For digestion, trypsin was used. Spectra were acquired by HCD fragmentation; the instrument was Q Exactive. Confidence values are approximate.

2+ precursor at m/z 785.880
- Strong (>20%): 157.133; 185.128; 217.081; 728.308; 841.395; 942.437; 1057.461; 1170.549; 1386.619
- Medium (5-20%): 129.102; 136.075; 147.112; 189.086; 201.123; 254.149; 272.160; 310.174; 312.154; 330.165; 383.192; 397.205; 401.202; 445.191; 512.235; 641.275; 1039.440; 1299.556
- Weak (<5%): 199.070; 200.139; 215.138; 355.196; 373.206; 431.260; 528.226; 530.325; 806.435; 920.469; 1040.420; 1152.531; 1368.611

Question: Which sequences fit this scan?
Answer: AISELDTLSEDSYK, probability 99%

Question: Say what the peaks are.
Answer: 129.102 (y1-H2O+); 136.075 (Y immonium); 147.112 (y1+); 157.133 (a2+); 185.128 (b2+); 189.086 (internal SE-CO); 199.070 (internal SE-H2O); 201.123 (internal IS); 215.138 (internal TL); 217.081 (internal SE); 254.149 (b3-H2O+); 272.160 (b3+); 310.174 (y2+); 312.154 (internal ISE-H2O); 330.165 (internal ISE); 373.206 (a4+); 383.192 (b4-H2O+); 397.205 (y3+); 401.202 (b4+); 445.191 (internal SELD); 512.235 (y4+); 641.275 (y5+); 728.308 (y6+); 841.395 (y7+); 942.437 (y8+); 1057.461 (y9+); 1152.531 (y10-H2O+); 1170.549 (y10+); 1368.611 (y12-H2O+); 1386.619 (y12+)

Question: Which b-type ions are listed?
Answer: b2, b3 and b4.